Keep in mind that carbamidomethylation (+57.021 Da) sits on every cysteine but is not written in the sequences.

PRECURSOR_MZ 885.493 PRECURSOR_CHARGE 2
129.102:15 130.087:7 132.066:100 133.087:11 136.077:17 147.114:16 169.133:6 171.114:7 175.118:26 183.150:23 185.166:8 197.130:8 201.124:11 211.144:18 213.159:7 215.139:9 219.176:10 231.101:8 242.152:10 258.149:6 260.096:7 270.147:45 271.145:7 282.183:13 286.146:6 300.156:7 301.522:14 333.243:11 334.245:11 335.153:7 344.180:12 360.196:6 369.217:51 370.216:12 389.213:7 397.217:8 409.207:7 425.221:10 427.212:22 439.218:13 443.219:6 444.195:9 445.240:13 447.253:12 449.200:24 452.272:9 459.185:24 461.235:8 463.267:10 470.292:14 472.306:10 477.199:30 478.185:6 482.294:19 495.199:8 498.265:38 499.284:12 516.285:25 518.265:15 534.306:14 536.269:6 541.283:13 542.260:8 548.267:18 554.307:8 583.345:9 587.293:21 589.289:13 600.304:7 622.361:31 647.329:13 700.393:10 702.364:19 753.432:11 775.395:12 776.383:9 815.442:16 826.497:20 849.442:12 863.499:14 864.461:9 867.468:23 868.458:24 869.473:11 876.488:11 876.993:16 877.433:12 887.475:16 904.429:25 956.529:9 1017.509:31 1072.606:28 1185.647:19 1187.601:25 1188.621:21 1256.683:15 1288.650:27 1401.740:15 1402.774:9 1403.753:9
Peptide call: (fo)-QIVLTGILEQVVNCR
Chance of being right: 90%
PTMs: formylation on the N-terminus; Formula: C76H132N22O24S; Monoisotopic mass: 1768.9506 Da; Share of listed intensity explained: 27%; Source protein: Vacuolar protein sorting-associated protein 35 (VPS35, Q96QK1); Position in protein: 240-254; Order not fixed by the main ion series: Q1-I2, G6-I7
Peak annotations:
m/z 175.118: y1
m/z 242.152: a2
m/z 270.147: b2
m/z 335.153: y2
m/z 369.217: b3
m/z 449.200: y3
m/z 482.294: b4
m/z 548.267: y4
m/z 583.345: b5
m/z 622.361: b6-H2O
m/z 647.329: y5
m/z 775.395: y6
m/z 876.488: precursor-H2O(2+)
m/z 876.993: precursor-H2O(2+) M+1
m/z 904.429: y7
m/z 1017.509: y8
m/z 1187.601: y10
m/z 1288.650: y11
m/z 1401.740: y12

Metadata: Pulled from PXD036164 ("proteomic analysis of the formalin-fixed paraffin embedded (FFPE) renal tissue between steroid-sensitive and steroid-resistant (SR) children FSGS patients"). The specimen is from Homo sapiens. Recorded for this sample: material: kidney biopsy, formalin-fixed paraffin-embedded; clinical group: focal segmental glomerulosclerosis (children). Proteins were proteolysed with trypsin. MS2 spectra: HCD, acquired on Q Exactive HF.